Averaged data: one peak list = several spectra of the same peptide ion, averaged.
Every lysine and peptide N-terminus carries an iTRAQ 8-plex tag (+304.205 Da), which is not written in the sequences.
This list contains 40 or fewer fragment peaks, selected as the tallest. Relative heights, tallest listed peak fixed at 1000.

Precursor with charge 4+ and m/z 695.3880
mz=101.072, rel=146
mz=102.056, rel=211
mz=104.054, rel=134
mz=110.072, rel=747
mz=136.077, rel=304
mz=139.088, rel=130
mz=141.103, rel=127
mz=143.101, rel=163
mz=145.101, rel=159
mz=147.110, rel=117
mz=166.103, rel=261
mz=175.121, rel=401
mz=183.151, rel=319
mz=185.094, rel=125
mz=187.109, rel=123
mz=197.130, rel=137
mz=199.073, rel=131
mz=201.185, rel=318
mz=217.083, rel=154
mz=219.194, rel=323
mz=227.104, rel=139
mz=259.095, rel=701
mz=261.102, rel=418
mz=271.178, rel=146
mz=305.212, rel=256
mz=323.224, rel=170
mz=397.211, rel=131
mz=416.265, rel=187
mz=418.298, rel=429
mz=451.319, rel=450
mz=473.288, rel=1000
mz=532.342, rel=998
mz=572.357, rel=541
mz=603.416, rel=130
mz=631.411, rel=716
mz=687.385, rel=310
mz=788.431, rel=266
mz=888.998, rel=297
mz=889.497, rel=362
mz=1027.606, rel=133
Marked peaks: 175.121 = y1 +R, 416.265 = y4 +GAI, 473.288 = y5 +G, 572.357 = y6 +V, 687.385 = y7 +D, 788.431 = y8 +T, 418.298 = b1 +L, 532.342 = b2 +N, 631.411 = b3 +V, 1027.606 = b7, 888.998 = b14++, 271.178 = y2-NH3, 603.416 = a3, 197.130 = int. VP, 199.073 = int. TD-H2O, 217.083 = int. TD, 397.211 = int. PIGE, 102.056 = imm(E), 110.072 = imm(H), 305.212 = tag ion, 889.497 = b14++ isotope
Top candidate: LNVPIGEILHVGDDLTTDVGGAIR, probability 0.99
Formula: C115[13C]7H204N33[15N]O39
Calculated monoisotopic mass: 2777.5230 Da
Intensity explained: 62%
Cleavages seen: 11 of 23
Protein: 5-amino-6-(5-phospho-D-ribitylamino)uracil phosphatase YigB (yigB, P0ADP0)
Protein positions: 176-199
Protein's organism: Escherichia coli
Stretches of unproven order: P4-E7, I8-D14, L15-T16, G21-I23

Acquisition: Source species: Escherichia coli. Fragmentation type: HCD.